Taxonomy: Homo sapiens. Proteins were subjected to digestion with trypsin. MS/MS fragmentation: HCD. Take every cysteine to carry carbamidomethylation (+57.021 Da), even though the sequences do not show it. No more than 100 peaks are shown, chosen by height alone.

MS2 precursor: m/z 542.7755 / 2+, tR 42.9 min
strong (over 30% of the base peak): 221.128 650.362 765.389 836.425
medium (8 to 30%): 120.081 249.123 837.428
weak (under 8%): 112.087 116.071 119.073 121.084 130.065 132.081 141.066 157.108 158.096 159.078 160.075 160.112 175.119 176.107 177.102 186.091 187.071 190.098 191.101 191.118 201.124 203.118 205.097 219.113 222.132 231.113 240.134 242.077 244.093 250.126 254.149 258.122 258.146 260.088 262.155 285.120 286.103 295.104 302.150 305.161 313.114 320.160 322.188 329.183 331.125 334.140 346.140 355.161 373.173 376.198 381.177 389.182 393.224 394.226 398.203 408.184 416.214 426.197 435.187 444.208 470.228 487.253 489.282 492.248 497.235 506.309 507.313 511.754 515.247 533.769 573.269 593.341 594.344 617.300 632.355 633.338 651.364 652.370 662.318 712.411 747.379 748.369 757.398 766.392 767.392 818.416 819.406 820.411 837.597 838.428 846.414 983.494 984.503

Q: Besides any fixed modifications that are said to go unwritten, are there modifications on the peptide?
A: Yes. Present: deamidation on N4.

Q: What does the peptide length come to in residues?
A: Its length is 10 residues.

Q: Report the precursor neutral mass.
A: Taking the proton mass 1.00728 off the m/z and then multiplying by 2 gives 1083.536 Da.

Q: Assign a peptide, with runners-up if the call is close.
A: TFAN[Deamidated]GSLAFR (prob. 0.99)

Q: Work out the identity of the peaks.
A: 175.12: y1, 322.19: y2, 393.22: y3, 506.31: y4, 593.34: y5, 650.36: y6, 765.39: y7, 836.43: y8, 983.49: y9, 492.25: y9(2+), 249.12: b2, 320.16: b3, 435.19: b4, 157.11: y1-H2O, 305.16: y2-NH3, 376.20: y3-NH3, 489.28: y4-NH3, 632.36: y6-H2O, 633.34: y6-NH3, 747.38: y7-H2O, 748.37: y7-NH3, 818.42: y8-H2O, 819.41: y8-NH3, 231.11: b2-H2O, 302.15: b3-H2O, 221.13: a2, 533.77: prec-H2O(2+), 159.08: int AN[Deamidated]-CO, 187.07: int AN[Deamidated], 191.12: int FA-CO, 201.12: int SL, 219.11: int FA, 240.13: int GSL-H2O, 242.08: int N[Deamidated]GS-H2O, 244.09: int AN[Deamidated]G, 258.15: int GSL, 260.09: int N[Deamidated]GS, 329.18: int GSLA, 331.13: int AN[Deamidated]GS, 334.14: int FAN[Deamidated], 373.17: int N[Deamidated]GSL, 112.09: immonium R-NH3, 120.08: immonium F, 121.08: immonium F M+1, 222.13: a2 M+1, 250.13: b2 M+1, 394.23: y3 M+1, 507.31: y4 M+1, 594.34: y5 M+1, 651.36: y6 M+1, 652.37: y6 M+2, 766.39: y7 M+1, 767.39: y7 M+2, 820.41: y8-NH3 M+1, 837.43: y8 M+1, 838.43: y8 M+2, 984.50: y9 M+1

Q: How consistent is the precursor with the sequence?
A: The deviation from the calculated m/z of 542.7747 is +1.4 ppm.

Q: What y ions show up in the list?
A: y1, y2, y3, y4, y5, y6, y7, y8 and y9.